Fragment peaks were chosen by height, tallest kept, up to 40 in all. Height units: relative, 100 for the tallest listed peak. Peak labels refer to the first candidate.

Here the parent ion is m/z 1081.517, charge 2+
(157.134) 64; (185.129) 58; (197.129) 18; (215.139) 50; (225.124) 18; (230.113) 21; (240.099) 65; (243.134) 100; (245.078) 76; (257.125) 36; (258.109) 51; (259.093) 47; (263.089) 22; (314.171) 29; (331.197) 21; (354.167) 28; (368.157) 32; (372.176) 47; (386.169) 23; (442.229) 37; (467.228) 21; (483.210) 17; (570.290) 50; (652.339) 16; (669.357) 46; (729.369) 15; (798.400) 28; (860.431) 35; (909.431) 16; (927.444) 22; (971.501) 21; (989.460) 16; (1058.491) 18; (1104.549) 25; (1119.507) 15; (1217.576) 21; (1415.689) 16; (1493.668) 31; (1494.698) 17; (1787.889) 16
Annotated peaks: a2 = 157.13; b2 = 185.13; internal-LE-CO = 215.14; internal-LE-H2O = 225.12; internal-TQ = 230.11; internal-EQ-H2O = 240.10; internal-LE = 243.13; y2-H2O = 245.08; internal-QQ = 257.13; internal-EQ = 258.11; internal-EE = 259.09; y2 = 263.09; b3 = 314.17; internal-LEE-H2O = 354.17; internal-EQQ-H2O = 368.16; internal-LEE = 372.18; internal-EQQ = 386.17; b4 = 442.23; b5 = 570.29; b6-NH3 = 652.34; b6 = 669.36; b7 = 798.40; b8-H2O = 909.43; b8 = 927.44; y16 2+ = 989.46; b9 = 1058.49; y9 = 1104.55; y10-H2O = 1217.58; b12 = 1415.69; y12 = 1493.67
Candidate: ALEQQVEEMKTQLEELED (confidence 99%)
PTMs: none
Theoretical neutral mass: 2161.0096 Da
Intensity explained: 85%
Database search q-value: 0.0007
Protein's organism: Homo sapiens
Measured neutral mass: 2161.019 Da
Peptide ends: one end was not made by the enzyme

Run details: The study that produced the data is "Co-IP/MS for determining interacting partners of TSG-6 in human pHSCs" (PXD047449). Origin (species): Homo sapiens. The protease used was trypsin. The instrument was Orbitrap Fusion, and the fragmentation method was HCD.